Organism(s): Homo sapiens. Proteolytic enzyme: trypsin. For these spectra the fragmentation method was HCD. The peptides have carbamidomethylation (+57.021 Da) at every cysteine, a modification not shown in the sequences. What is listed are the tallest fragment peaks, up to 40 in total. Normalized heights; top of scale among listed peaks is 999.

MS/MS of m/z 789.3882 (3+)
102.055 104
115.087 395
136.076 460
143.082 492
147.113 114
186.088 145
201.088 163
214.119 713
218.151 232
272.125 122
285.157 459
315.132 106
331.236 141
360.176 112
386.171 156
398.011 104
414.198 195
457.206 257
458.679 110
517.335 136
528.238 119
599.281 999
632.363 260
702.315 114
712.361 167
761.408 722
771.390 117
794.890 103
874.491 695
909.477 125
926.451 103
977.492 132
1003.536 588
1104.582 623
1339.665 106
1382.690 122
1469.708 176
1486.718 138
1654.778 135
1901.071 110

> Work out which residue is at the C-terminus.
K, that is, lysine.

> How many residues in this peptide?
A total of 22 residues.

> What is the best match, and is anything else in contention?
1. (carb)-VAAENAIGQSDYTEIEDSVLAK | near certain, 99%

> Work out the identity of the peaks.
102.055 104 imm. E
115.087 395 a1
136.076 460 imm. Y
143.082 492 b1
147.113 114 y1
186.088 145 int. NA
201.088 163 int. AE
214.119 713 b2
218.151 232 y2
272.125 122 int. AAE
285.157 459 b3
315.132 106 int. AEN
331.236 141 y3
360.176 112 n/a
386.171 156 int. AAEN
398.011 104 n/a
414.198 195 b4
457.206 257 n/a
458.679 110 n/a
517.335 136 y5
528.238 119 b5
599.281 999 b6
632.363 260 y6
702.315 114 n/a
712.361 167 b7
761.408 722 y7
771.390 117 n/a
794.890 103 n/a
874.491 695 y8
909.477 125 n/a
926.451 103 n/a
977.492 132 n/a
1003.536 588 y9
1104.582 623 y10
1339.665 106 n/a
1382.690 122 n/a
1469.708 176 y13
1486.718 138 n/a
1654.778 135 y15
1901.071 110 n/a

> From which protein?
Titin (TTN, Q8WZ42), residues 15084 to 15105.

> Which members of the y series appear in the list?
y1, y2, y3, y5, y6, y7, y8, y9, y10, y13 and y15.

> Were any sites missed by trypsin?
There are none.